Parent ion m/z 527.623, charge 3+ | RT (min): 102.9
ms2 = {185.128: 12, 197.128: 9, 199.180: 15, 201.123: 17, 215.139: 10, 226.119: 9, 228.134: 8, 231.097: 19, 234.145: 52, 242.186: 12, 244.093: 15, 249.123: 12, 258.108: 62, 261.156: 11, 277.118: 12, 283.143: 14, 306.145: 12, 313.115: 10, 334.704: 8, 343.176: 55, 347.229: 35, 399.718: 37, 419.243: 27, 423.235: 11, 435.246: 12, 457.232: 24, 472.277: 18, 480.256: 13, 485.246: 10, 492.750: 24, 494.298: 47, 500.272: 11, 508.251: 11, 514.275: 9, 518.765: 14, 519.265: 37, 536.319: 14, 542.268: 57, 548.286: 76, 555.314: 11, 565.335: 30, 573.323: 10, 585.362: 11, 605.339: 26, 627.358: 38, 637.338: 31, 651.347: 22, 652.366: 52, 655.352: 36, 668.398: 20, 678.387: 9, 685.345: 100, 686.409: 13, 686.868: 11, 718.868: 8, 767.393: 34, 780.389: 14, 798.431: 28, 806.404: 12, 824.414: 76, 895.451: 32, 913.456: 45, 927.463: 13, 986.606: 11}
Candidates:
* LKTELTAGDSAFLSK (0.99)
Monoisotopic mass: 1579.8457 Da
Bond coverage: 11 of 14
From protein: Transcriptional regulator (CT1571, Q8KC55)
Neutral mass: 1579.847 Da
Peak identities:
y2: 234.145
b2: 242.186
int(AGD): 244.093
int(SAF): 306.145
b6-H2O^2: 334.704
y3: 347.229
b4: 472.277
y4: 494.298
y5: 565.335
b5: 585.362
y6: 652.366
b6-H2O: 668.398
b6: 686.409
y7: 767.393
y8-H2O: 806.404
y8: 824.414
y9: 895.451

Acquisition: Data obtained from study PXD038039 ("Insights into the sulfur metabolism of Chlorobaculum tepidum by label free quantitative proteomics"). Species: Chlorobaculum tepidum TLS. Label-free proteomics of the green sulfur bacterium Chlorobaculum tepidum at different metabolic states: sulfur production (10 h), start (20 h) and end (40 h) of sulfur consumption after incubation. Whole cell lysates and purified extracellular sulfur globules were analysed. The sample: material: whole cell lysate; time: 40 hours post incubation. The proteins underwent trypsin digestion. MS2 fragmentation method: HCD.